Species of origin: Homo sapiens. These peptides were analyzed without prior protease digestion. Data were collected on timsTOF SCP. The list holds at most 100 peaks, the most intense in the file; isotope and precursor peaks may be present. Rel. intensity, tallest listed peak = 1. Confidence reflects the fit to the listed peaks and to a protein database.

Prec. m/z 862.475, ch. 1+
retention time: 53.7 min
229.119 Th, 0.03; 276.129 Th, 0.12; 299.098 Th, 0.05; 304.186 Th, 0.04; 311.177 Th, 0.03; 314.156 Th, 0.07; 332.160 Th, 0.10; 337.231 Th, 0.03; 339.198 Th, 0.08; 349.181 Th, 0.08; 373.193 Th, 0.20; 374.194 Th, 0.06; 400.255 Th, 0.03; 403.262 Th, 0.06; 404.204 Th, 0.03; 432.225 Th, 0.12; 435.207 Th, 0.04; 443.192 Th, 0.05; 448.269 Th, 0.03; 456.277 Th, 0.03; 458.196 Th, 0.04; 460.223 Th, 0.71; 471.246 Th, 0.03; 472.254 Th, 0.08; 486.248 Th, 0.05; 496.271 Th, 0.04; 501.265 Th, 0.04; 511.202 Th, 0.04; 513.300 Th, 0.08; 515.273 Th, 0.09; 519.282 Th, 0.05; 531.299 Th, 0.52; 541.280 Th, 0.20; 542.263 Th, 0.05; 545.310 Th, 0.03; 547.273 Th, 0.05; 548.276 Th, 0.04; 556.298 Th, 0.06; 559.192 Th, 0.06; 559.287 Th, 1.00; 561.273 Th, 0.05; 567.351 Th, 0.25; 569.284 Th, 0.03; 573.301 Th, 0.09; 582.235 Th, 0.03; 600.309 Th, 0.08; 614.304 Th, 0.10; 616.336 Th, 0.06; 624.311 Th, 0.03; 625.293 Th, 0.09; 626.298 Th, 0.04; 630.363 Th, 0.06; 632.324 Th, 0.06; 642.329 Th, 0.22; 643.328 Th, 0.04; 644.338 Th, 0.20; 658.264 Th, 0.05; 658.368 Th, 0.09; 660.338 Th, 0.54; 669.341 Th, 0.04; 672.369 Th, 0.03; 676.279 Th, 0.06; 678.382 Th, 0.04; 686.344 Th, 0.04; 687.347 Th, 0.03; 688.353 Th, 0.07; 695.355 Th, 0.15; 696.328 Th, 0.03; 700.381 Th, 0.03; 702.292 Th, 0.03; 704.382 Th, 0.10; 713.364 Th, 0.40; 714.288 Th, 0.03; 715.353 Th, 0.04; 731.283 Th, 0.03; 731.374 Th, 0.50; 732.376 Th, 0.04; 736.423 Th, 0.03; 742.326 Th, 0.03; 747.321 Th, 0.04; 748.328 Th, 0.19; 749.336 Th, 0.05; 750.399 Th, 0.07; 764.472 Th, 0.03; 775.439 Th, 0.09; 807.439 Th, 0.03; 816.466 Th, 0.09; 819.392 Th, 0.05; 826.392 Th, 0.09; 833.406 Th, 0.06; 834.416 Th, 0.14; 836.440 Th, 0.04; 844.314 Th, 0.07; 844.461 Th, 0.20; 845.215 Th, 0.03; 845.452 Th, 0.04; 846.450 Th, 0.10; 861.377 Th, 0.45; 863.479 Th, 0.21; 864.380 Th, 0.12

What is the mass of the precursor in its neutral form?
Mass (neutral) 861.468 Da, computed as (m/z − 1.00728) × 1.

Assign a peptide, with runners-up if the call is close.
SPFQVTAL [almost certain]

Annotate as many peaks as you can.
mz,ion
304.186,y3+
332.160,b3+
373.193,int PFQ
374.194,int PFQ isotope
403.262,y4+
432.225,a4+
443.192,b4-NH3+
460.223,b4+
472.254,int PFQV
513.300,y5-H2O+
531.299,a5+
541.280,b5-H2O+
542.263,b5-NH3+
559.287,b5+
573.301,int PFQVT
642.329,b6-H2O+
643.328,b6-H2O+ isotope
644.338,int PFQVTA
660.338,b6+
678.382,y6+
713.364,b7-H2O+
731.374,b7+
732.376,b7+ isotope
775.439,y7+
844.461,precursor-H2O+
845.452,precursor-NH3+

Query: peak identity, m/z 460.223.
At m/z 460.223 the ion is b4+, which denotes the first 4 residues (SPFQ), charge 1+.

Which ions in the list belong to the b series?
b3, b4, b5, b6 and b7.

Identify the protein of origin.
Filamin-A (FLNA, P21333), residues 1734 to 1741.